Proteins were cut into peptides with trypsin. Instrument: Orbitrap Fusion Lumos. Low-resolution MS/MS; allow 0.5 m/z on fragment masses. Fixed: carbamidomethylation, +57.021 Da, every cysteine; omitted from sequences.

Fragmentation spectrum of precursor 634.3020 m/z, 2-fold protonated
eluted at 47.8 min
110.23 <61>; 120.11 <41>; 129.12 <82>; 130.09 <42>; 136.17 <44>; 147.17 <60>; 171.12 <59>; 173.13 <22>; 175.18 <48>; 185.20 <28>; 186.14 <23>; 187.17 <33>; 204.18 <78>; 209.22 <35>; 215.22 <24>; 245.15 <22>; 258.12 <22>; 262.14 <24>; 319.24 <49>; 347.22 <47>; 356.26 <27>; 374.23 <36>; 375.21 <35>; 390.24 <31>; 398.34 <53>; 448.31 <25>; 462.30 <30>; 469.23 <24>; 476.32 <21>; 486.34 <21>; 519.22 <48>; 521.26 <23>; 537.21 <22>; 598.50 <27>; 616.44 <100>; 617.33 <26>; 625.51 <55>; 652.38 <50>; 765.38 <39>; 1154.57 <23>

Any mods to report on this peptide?
Yes, the peptide has oxidation on M5 and oxidation to kynurenine on W7.

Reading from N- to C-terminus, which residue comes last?
Lysine (K)

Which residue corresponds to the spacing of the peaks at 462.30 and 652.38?
The match is tryptophan (W) with oxidation to kynurenine: gap 190.08, residue mass 190.07.

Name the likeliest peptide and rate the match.
IGANM[Oxidation]IW[Trp->Kynurenin]DAEK - 90%

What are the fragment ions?
y1-H2O	129.12
y1	147.17
b2	171.12
y2-H2O	258.12
y3	347.22
b4	356.26
y4	462.30
b5-NH3	486.34
b6-H2O	598.50
b6	616.44
b6+i	617.33
parent-H2O²⁺	625.51
y5	652.38
y6	765.38
y10	1154.57

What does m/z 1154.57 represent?
The annotation at m/z 1154.57 is y10, which stands for the last 10 residues (GANMIWDAEK), charge 1+.

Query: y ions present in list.
y1, y3, y4, y5, y6 and y10.